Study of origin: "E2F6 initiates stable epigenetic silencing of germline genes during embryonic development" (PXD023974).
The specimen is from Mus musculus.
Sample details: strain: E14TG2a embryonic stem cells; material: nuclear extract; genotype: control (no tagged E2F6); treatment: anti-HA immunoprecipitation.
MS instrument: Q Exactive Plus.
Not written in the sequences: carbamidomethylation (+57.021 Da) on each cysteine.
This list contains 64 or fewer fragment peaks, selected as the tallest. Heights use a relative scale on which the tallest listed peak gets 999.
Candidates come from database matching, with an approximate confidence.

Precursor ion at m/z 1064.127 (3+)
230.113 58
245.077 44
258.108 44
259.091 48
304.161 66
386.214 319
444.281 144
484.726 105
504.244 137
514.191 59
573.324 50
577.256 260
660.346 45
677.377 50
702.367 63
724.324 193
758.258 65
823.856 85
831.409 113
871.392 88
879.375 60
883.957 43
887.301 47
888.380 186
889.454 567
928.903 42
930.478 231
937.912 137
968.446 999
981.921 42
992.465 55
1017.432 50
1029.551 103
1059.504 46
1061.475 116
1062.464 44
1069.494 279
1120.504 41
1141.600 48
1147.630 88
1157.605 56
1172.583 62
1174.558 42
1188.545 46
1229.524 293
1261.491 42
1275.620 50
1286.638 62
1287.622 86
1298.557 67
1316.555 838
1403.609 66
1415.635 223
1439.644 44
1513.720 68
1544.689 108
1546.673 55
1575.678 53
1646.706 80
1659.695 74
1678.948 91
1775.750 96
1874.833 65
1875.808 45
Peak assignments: y2 +ER (304.161), y5 +GSE (577.256), y6 +F (724.324), y7 +F (871.392), y8 +P (968.446), y8²⁺ (484.726), y9 +T (1069.494), y10 +C (1229.524), y11 +S (1316.555), y12 +V (1415.635), y14 +DE (1659.695), b2 +TQ (230.113), b3 +R (386.214), b6 +PPP (677.377), b8 +PD (889.454), b10 +PW (1172.583), b14 (1646.706), b14²⁺ (823.856), b15 +E (1775.750), b15²⁺ (888.380), b16 +V (1874.833), b16²⁺ (937.912), y11-H2O (1298.557), b6-NH3 (660.346), b15-H2O²⁺ (879.375), b16-H2O²⁺ (928.903), internal DE (245.077), internal EE (259.091), internal PPPPD (504.244), internal DPWD (514.191), internal PWDDED (758.258), b16 M+1 (1875.808)
Possible sequences:
#1 TQRPPPPDPWDDEDEVSCTPFFGSEER [confident]
Mods: only the fixed ones; Molecular formula: C138H196N36O50S; Calculated monoisotopic mass: 3189.3622 Da; Share of listed intensity explained: 72%; From protein: PHD and RING finger domain-containing protein 1 (Phrf1, A6H619); Taxon: Mus musculus; Neutral mass: 3189.359 Da; Order taken from the database: T1-Q2, P7-D8, P9-W10, D11-E13, G23-E25, E26-R27